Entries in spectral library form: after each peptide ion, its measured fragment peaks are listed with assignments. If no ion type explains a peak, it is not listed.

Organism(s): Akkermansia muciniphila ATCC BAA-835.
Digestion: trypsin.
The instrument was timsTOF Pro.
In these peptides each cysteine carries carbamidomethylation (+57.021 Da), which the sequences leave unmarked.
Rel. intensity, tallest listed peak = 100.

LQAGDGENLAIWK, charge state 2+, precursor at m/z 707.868
[242.151:9] <b2>
[313.187:12] <b3>
[333.192:12] <y2>
[446.276:9] <y3>
[485.235:4] <b5>
[517.313:10] <y4>
[651.324:15] <y12^2+>
[698.859:4] <precursor-H2O^2+>
[699.346:6] <precursor-NH3^2+>
[744.432:9] <y6>
[768.302:3] <b8-NH3>
[873.479:5] <y7>
[930.500:14] <y8>
[1102.544:14] <y10>
[1173.581:25] <y11>
[1283.627:18] <y12-H2O>
[1414.722:100] <precursor>
P(correct): 99%

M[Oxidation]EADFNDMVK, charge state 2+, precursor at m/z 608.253
[246.182:4] <y2>
[249.093:10] <a2>
[259.075:3] <b2-H2O>
[277.083:15] <b2>
[348.121:12] <b3>
[463.148:6] <b4>
[492.247:4] <y4>
[599.242:16] <precursor-H2O^2+>
[606.286:18] <y5>
[753.357:15] <y6>
[775.291:4] <b7-CH4SO>
[839.288:3] <b7>
[868.384:33] <y7>
[939.420:41] <y8>
[970.325:3] <b8>
[1068.464:6] <y9>
[1215.500:100] <precursor>
P(correct): 99%